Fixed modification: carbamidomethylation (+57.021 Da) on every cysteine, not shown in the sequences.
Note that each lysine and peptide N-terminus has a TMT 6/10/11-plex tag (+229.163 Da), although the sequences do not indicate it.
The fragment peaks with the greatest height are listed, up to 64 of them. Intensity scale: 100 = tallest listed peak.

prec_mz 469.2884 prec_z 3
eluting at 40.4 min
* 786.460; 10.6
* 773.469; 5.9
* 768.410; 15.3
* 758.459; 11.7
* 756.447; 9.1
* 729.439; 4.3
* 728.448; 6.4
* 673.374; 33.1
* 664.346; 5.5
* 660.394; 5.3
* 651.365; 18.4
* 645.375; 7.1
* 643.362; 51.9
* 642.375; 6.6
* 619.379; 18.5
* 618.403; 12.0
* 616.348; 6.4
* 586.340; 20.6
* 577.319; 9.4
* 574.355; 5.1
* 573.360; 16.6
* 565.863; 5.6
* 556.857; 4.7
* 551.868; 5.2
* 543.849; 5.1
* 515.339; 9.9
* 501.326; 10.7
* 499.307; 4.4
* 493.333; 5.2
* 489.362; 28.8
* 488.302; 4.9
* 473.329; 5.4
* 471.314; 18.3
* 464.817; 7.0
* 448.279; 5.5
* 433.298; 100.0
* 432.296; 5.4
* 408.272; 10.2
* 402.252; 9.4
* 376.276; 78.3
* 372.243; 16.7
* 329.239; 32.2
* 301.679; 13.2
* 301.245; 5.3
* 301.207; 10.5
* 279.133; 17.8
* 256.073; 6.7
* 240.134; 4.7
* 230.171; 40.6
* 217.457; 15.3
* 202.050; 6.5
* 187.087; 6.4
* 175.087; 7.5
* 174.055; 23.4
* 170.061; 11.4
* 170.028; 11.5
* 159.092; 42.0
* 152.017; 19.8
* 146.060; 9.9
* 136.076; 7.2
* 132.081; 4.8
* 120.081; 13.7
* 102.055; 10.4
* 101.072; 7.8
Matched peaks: 376.276 y1+ | 489.362 y2+ | 618.403 y3+ | 329.239 b1+ | 573.360 b3+ | 660.394 b4+ | 728.448 y4-H2O+ | 729.439 y4-NH3+ | 301.245 a1+ | 101.072 Q immonium | 102.055 E immonium | 120.081 F immonium | 230.171 cleaved tag
Likeliest peptide: VPFSQEIK
Match confidence: 0.99
Formula: C60[13C]8H110N12[15N]2O17; Calculated mass: 1404.8382 Da; Mass error: +3.6 ppm; Bonds covered: 6 of 7; Protein match: Phosphatidylinositol 4-kinase type 2-alpha (Pi4k2a, Q99M64); Precursor neutral mass: 1404.843 Da

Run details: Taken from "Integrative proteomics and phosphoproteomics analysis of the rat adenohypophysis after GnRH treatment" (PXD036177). Organism(s): Rattus norvegicus. The sample: material: adenohypophysis; multiplexed conditions: negative control and GnRH (gonadorelin) treated. Proteins were digested with trypsin. Fragment spectra were generated by HCD and measured on Q Exactive HF.